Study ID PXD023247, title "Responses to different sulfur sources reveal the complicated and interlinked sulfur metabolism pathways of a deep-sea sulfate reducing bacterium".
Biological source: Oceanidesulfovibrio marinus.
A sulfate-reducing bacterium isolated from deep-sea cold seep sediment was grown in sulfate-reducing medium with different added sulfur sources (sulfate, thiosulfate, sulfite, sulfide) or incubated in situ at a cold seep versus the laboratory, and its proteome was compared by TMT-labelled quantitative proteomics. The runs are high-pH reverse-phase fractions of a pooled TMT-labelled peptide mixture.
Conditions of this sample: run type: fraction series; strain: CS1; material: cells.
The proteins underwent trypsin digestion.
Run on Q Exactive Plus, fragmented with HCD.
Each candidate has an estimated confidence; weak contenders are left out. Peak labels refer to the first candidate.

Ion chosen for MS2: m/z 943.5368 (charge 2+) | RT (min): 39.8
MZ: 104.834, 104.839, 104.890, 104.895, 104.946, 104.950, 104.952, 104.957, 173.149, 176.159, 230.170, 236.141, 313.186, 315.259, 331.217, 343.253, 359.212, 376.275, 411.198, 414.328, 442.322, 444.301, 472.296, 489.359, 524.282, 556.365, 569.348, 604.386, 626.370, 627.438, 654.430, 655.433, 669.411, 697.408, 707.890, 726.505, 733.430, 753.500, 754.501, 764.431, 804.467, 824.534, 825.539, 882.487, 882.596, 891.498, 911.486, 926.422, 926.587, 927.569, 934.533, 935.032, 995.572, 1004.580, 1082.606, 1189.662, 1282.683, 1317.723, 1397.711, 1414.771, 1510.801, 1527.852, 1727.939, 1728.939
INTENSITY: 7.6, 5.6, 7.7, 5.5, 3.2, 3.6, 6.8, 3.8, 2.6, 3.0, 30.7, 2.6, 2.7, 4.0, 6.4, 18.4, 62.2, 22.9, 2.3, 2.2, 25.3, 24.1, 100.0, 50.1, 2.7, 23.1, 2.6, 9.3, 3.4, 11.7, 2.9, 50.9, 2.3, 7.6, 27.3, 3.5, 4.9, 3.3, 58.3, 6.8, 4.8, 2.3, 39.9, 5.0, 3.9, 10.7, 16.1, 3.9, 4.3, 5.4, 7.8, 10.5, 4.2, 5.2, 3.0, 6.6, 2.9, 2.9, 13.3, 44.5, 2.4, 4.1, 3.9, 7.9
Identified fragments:
| m/z | ion |
|---|---|
| 376.275 | y(1) +K(tmt) |
| 489.359 | y(2) +L |
| 604.386 | y(3) +D |
| 733.430 | y(4) +E |
| 804.467 | y(5) +A |
| 891.498 | y(6) +S |
| 1004.580 | y(7) +L |
| 1189.662 | y(9) +GQ |
| 1317.723 | y(11) +GA |
| 1414.771 | y(12) +P |
| 707.890 | y(12)(2+) |
| 1527.852 | y(13) +I |
| 764.431 | y(13)(2+) |
| 359.212 | b(1) +(tmt)-E |
| 472.296 | b(2) +I |
| 569.348 | b(3) +P |
| 626.370 | b(4) +G |
| 697.408 | b(5) +A |
| 882.487 | b(7) +GQ |
| 995.572 | b(8) +L |
| 1082.606 | b(9) +S |
| 1282.683 | b(11) +AE |
| 1397.711 | b(12) +D |
| 1510.801 | b(13) +L |
| 331.217 | a(1) |
| 444.301 | a(2) |
| 669.411 | a(5) |
| 934.533 | precursor-H2O(2+) |
| 411.198 | internal PGAGQ |
| 524.282 | internal PGAGQL |
| 230.170 | cleaved tag |
| 935.032 | precursor-H2O(2+) iso1 |
Best match: (tmt)-EIPGAGQLSAEDLK(tmt), probability 99%
Modifications: a TMT 6/10/11-plex tag on the N-terminus and a TMT 6/10/11-plex tag on K14 | Matched intensity: 59% | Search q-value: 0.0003 | Measured neutral mass: 1885.059 Da | Order not fixed by the main ion series: G6-Q7